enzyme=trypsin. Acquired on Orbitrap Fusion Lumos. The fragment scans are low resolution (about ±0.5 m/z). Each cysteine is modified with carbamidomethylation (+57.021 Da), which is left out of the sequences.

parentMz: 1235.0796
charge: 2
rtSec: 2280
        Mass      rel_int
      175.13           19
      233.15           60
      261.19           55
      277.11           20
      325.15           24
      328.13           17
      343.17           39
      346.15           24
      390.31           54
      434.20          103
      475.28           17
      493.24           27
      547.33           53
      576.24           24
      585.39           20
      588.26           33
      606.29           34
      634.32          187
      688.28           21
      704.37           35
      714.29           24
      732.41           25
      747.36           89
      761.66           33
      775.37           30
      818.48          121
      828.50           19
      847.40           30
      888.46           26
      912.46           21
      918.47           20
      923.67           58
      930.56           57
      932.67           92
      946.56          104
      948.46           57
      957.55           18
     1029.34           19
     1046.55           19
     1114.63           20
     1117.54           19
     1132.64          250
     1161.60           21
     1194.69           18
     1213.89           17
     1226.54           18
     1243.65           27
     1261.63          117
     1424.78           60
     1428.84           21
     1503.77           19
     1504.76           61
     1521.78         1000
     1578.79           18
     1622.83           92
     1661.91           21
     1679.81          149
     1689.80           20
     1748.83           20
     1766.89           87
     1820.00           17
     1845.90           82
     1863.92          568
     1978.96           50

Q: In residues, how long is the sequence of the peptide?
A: 22 residues.

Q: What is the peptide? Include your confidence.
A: LFETDPSGTPYEWQALSIGSDR
Reliability: confident
Close rivals: none found

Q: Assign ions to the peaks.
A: 175.13 -> y1, 233.15 -> a2, 261.19 -> b2, 390.31 -> b3, 434.20 -> y4, 547.33 -> y5, 588.26 -> b5-H2O, 606.29 -> b5, 634.32 -> y6, 747.36 -> y7, 761.66 -> y13 2+, 818.48 -> y8, 847.40 -> b8, 923.67 -> y17-H2O 2+, 930.56 -> b9-H2O, 932.67 -> y17 2+, 946.56 -> y9, 948.46 -> b9, 1114.63 -> y10-H2O, 1132.64 -> y10, 1243.65 -> y11-H2O, 1261.63 -> y11, 1424.78 -> y12, 1503.77 -> y13-H2O, 1504.76 -> y13-NH3, 1521.78 -> y13, 1622.83 -> y14, 1661.91 -> y15-H2O, 1679.81 -> y15, 1748.83 -> y16-H2O, 1766.89 -> y16, 1845.90 -> y17-H2O, 1863.92 -> y17, 1978.96 -> y18

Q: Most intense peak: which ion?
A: At m/z 1521.78 the ion is y13, which denotes the last 13 residues (PYEWQALSIGSDR), charge 1+.

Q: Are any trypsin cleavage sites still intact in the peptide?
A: None present.

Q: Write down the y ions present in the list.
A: y1, y4, y5, y6, y7, y8, y9, y10, y11, y12, y13, y14, y15, y16, y17 and y18.

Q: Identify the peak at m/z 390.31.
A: That peak, m/z 390.31, is b3: the first 3 residues (LFE), charge 1+.